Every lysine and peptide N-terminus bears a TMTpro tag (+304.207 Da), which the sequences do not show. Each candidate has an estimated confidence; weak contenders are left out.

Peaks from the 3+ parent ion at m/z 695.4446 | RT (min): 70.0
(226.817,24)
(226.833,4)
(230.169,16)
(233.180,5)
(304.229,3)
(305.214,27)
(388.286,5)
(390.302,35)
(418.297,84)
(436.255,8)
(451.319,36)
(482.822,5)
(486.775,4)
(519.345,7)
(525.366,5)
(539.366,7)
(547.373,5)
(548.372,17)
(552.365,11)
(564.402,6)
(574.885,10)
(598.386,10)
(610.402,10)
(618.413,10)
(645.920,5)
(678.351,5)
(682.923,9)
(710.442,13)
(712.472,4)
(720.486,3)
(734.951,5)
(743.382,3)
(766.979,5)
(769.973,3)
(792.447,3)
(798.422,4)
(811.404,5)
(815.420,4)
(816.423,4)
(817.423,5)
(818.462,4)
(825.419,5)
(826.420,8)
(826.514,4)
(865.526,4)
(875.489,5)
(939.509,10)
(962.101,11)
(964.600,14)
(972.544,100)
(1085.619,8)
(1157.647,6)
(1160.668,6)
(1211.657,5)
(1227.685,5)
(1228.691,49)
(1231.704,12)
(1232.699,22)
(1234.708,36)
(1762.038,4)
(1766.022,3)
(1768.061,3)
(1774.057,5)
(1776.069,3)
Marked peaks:
* 305.214 = intact tag
* 390.302 = a1
* 418.297 = b1
* 451.319 = y1
* 482.822 = b3++
* 539.366 = b4++
* 552.365 = y2
* 574.885 = b5++
* 610.402 = b6++
* 645.920 = b7++
* 710.442 = b8++
* 766.979 = b9++
* 865.526 = y5
Candidate sequences: {"LKNLAAAEITK": "confident, 99%"}
PTMs: only the fixed ones
Calculated monoisotopic mass: 2083.3187 Da
Precursor error: -3.2 ppm
Share of listed intensity explained: 33%
Taxon: Bdellovibrio bacteriovorus
Neutral mass: 2083.312 Da
Order not shown by the fragments: K2-N3

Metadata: Derived from Bdellovibrio bacteriovorus HD100. Recorded for this sample: strain: HD100 and K-12 MG1655; material: cell pellet; genotype: wild type; medium: Ca/HEPES buffer. Proteolysis: trypsin. For these measurements the instrument was Orbitrap Fusion Lumos.